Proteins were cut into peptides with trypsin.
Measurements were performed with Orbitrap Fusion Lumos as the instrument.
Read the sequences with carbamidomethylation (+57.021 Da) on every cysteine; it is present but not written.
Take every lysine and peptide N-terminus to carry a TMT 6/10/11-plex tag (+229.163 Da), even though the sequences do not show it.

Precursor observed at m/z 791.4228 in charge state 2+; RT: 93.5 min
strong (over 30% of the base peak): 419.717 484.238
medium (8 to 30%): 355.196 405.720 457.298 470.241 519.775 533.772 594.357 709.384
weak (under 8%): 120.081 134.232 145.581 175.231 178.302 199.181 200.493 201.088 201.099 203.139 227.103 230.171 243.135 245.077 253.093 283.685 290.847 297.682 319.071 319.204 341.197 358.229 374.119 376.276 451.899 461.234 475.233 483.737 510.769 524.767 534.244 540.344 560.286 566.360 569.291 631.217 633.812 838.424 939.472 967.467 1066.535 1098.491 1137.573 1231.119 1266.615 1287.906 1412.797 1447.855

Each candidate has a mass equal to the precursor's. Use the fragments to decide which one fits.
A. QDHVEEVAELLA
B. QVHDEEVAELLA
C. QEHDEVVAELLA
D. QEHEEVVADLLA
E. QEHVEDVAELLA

The answer is B. Per candidate, the matched b and y ions number 12 for A, 14 for B, 10 for C, 4 for D and 10 for E.

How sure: 0.99
Fragment annotation: {"y2": 203.139, "b1": 358.229, "b2": 457.298, "b3": 594.357, "b4": 709.384, "b5": 838.424, "b6": 967.467, "b6^2+": 484.238, "b7": 1066.535, "b7^2+": 533.772, "b8": 1137.573, "b8^2+": 569.291, "b9": 1266.615, "b9^2+": 633.812, "b6-H2O^2+": 475.233, "b7-H2O^2+": 524.767, "b8-H2O^2+": 560.286, "a3": 566.360, "a6": 939.472, "internal AE": 201.088, "internal EL": 243.135, "internal DE": 245.077, "internal HD": 253.093, "internal DEE": 374.119, "cleaved tag": 230.171}